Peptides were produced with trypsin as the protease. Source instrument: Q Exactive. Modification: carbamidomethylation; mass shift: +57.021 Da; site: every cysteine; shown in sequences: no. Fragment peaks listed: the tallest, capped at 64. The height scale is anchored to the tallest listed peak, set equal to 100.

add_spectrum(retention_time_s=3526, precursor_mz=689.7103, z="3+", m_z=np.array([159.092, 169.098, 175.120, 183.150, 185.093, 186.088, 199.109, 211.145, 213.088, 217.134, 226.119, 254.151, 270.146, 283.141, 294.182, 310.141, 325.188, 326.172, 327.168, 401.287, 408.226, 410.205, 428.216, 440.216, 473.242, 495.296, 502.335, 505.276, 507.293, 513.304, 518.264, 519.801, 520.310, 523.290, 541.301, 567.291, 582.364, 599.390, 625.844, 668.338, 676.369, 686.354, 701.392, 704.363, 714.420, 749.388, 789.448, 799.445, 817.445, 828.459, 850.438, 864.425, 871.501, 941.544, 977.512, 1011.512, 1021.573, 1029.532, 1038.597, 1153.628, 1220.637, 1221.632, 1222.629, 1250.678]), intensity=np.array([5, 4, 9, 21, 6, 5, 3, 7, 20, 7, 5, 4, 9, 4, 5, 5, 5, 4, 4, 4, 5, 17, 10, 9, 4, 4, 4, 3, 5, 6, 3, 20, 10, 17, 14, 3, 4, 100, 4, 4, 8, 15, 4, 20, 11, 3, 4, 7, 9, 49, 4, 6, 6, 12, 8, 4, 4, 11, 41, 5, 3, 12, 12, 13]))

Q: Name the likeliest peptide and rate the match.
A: PATGTIYLPDPINDPTLIR, almost certain, 99%

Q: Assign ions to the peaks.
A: 169.10 is b2 | 175.12 is y1 | 183.15 is internal LP-28 | 185.09 is internal PD-28 | 199.11 is internal PT | 211.15 is internal LP | 213.09 is internal PD | 270.15 is b3 | 310.14 is internal PDP | 325.19 is internal PIN | 326.17 is internal LPD | 327.17 is b4 | 401.29 is y3 | 410.21 is b5-18 | 428.22 is b5 | 440.22 is internal DPIN | 502.34 is y4 | 513.30 is a6 | 519.80 is y9(2+) | 523.29 is b6-18 | 541.30 is b6 | 582.36 is y5-17 | 599.39 is y5 | 625.84 is y11(2+) | 676.37 is a7 | 686.35 is b7-18 | 704.36 is b7 | 714.42 is y6 | 789.45 is a8 | 799.45 is b8-18 | 817.45 is b8 | 828.46 is y7 | 941.54 is y8 | 1011.51 is b10-18 | 1021.57 is y9-17 | 1029.53 is b10 | 1038.60 is y9 | 1153.63 is y10 | 1250.68 is y11